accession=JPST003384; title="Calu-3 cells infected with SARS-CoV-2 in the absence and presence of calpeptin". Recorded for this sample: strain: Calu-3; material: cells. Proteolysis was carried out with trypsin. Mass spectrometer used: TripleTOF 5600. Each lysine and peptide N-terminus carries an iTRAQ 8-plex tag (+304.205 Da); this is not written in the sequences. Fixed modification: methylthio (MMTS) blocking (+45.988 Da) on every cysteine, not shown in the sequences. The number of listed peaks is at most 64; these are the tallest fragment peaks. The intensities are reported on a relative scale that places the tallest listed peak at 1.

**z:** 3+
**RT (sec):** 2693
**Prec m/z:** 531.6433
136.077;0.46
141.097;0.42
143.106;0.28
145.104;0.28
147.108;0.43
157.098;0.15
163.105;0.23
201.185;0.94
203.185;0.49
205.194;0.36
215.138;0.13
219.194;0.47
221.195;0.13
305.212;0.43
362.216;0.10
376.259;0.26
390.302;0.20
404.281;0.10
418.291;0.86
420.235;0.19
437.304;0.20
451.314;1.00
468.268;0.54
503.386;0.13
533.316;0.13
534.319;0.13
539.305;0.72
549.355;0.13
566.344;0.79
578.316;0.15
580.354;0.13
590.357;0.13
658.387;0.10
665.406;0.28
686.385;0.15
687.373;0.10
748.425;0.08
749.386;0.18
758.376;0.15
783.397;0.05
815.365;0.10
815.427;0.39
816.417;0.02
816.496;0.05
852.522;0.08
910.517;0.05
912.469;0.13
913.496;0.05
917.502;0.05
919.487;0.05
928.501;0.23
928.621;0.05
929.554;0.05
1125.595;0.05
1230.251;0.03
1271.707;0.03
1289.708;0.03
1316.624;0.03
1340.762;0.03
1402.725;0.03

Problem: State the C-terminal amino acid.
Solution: K = lysine.

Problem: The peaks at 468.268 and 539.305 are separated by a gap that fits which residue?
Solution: The residue mass of alanine (A) is 71.037, which matches the gap of 71.037.

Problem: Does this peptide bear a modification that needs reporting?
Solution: No, nothing to report.

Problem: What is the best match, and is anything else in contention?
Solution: YAFELVDK
Confidence in the match: very high, 99%
Lower-ranked matches: none

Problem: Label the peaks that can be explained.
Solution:
ion	m/z
y1 +K	451.314
y2 +D	566.344
y3 +V	665.406
b1 +Y	468.268
b2 +A	539.305
b3 +F	686.385
b4 +E	815.427
b5 +L	928.501
a3	658.387
Y immonium	136.077
intact tag	305.212

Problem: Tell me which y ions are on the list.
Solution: y1, y2 and y3.